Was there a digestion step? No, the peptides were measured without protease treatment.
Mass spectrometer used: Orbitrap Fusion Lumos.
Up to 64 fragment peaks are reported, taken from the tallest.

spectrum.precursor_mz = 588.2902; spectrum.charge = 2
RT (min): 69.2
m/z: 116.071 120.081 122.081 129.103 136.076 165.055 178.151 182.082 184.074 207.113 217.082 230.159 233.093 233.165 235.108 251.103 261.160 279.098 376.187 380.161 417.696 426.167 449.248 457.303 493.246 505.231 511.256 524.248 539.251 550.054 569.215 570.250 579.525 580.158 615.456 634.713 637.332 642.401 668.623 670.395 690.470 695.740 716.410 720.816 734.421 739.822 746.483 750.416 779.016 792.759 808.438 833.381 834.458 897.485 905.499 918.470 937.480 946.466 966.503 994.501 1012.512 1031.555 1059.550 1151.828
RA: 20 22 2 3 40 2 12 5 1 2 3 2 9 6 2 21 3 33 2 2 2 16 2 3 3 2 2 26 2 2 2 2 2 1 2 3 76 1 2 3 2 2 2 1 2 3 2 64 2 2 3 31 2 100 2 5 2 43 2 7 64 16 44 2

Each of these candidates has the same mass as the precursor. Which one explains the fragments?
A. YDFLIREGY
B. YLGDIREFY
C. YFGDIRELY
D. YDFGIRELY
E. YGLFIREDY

A
How many b and y ions does each candidate match? 13 for A, 3 for B, 3 for C, 8 for D and 4 for E.

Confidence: high
Fragment ions: {"imm(F)": 120.081, "imm(Y)": 136.076, "y1": 182.082, "internal FL-CO": 233.165, "a2": 251.103, "internal FL": 261.160, "b2": 279.098, "internal DFL": 376.187, "b3": 426.167, "y7²⁺": 449.248, "a4": 511.256, "y4": 524.248, "b4": 539.251, "y5": 637.332, "y6": 750.416, "b6": 808.438, "y7": 897.485, "b7": 937.480, "a8": 966.503, "b8": 994.501, "y8": 1012.512}